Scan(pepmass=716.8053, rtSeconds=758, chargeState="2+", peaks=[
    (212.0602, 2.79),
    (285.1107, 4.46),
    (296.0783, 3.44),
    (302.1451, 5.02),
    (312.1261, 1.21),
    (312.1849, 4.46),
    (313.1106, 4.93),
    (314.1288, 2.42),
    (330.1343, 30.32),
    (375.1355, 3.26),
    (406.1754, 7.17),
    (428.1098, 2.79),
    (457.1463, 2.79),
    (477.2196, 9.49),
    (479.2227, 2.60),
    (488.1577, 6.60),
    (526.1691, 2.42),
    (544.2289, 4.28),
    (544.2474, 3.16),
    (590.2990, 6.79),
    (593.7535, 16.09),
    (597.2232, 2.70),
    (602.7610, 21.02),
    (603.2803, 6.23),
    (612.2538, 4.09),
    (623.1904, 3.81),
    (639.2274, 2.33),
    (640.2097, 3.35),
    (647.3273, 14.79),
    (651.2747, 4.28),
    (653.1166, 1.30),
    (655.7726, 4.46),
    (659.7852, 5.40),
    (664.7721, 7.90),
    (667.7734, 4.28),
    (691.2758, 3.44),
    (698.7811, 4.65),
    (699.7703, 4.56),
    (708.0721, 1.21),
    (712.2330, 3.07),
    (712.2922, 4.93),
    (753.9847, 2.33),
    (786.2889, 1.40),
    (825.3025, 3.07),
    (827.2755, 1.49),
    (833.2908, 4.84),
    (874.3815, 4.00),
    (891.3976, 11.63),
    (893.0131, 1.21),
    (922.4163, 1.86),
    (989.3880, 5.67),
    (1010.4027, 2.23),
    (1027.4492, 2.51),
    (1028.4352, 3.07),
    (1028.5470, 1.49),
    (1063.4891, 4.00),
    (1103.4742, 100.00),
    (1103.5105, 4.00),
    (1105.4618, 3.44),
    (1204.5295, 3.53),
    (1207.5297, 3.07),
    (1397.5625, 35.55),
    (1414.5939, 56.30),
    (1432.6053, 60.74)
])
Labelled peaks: a3 = 302.1451, b3-H2O = 312.1261, b3-NH3 = 313.1106, b3 = 330.1343, y4 = 477.2196, y5 = 590.2990, y11-H2O^2 = 593.7535, y11^2 = 602.7610, b6-H2O = 639.2274, b6-NH3 = 640.2097, y6 = 647.3273, y12-NH3^2 = 651.2747, y12^2 = 659.7852, b7 = 786.2889, b8-H2O = 825.3025, y8-NH3 = 874.3815, y8 = 891.3976, y9-NH3 = 989.3880, b10-NH3 = 1010.4027, b10 = 1027.4492, y10 = 1103.4742, y11 = 1204.5295, prec = 1432.6053
Sequence: NNTPDDEGLAAC[+57.0215]R
P(correct): 0.99
Runners-up: none
Mods: carbamidomethylation on C12
Molecular formula: C55H89N19O24S
Calculated mass: 1431.6049 Da
Error: -6.1 ppm
Matched intensity: 58%
Bonds covered: 8 of 12
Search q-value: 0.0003
Neutral mass: 1431.596 Da
Specificity: one end was not made by the enzyme
Residues the ladder does not order: P4-D5, D6-E7, A11-R13

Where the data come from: Protease used: trypsin.